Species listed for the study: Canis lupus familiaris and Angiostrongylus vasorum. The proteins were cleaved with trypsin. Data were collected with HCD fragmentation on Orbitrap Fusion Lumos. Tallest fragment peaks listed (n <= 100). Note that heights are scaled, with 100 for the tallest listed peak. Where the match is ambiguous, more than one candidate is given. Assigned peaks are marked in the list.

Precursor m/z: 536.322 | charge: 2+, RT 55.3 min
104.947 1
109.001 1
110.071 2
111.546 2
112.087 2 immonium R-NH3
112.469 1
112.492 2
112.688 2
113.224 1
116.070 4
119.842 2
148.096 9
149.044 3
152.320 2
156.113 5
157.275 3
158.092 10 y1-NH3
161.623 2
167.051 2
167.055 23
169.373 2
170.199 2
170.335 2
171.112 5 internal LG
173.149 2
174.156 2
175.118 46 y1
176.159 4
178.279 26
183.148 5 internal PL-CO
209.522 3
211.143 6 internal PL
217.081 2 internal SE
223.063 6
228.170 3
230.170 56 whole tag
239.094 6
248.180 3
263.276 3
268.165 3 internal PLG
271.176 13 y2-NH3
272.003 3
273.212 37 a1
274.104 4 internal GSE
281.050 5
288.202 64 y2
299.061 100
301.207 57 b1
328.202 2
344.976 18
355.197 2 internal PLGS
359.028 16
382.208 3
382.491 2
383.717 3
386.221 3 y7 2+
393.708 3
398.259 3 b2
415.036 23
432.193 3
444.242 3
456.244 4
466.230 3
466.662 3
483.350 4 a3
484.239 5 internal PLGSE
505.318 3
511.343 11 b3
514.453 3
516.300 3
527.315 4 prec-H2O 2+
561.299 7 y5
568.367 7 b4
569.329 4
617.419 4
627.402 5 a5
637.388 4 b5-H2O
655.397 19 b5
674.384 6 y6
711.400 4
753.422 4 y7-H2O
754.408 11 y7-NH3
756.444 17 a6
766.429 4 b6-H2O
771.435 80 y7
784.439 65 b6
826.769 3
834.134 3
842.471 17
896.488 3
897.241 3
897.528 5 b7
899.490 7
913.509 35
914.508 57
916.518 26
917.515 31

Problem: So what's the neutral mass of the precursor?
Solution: Evaluating 2 × (m/z − 1.00728) gives 1070.629 Da.

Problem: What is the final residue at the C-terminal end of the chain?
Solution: The residue is arginine (R).

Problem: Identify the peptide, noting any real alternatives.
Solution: [TMT6plex]-APLGSELR - almost certain, 99%